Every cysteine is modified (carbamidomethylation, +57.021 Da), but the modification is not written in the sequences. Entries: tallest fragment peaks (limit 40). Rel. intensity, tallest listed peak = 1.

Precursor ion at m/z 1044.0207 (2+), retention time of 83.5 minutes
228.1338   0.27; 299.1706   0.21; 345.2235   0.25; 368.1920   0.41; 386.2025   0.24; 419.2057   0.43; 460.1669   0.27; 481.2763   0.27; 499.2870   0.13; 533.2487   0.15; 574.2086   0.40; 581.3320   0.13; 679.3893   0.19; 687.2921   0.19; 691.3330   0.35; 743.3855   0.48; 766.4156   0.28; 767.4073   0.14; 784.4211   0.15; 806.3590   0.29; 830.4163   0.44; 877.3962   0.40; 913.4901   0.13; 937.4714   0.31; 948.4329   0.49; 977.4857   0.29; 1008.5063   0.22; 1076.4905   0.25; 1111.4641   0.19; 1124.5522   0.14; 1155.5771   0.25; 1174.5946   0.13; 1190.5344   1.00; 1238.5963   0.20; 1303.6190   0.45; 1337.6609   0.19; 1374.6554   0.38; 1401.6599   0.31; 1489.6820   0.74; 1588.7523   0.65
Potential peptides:
- LNASIVDAINQAADCWGIR [confident]
Molecular formula: C89H143N27O29S; Error: +0.1 ppm; Bonds covered: 14 of 18; Neutral mass: 2086.027 Da
Peak assignments: {"228.1338": "b2", "299.1706": "b3", "345.2235": "y3", "368.1920": "b4-H2O", "386.2025": "b4", "481.2763": "b5-H2O", "499.2870": "b5", "581.3320": "b6-NH3", "691.3330": "y5", "784.4211": "b8", "806.3590": "y6", "877.3962": "y7", "948.4329": "y8", "1076.4905": "y9", "1190.5344": "y10", "1303.6190": "y11", "1374.6554": "y12", "1489.6820": "y13", "1588.7523": "y14"}

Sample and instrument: Material from Homo sapiens was analysed. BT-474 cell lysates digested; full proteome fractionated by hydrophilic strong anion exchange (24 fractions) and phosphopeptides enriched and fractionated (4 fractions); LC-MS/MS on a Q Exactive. Experimental condition: strain: BT-474; material: cultured breast cancer cells; extract: full proteome, hydrophilic strong anion exchange fractionation; fraction: 16. Fragmentation method: HCD.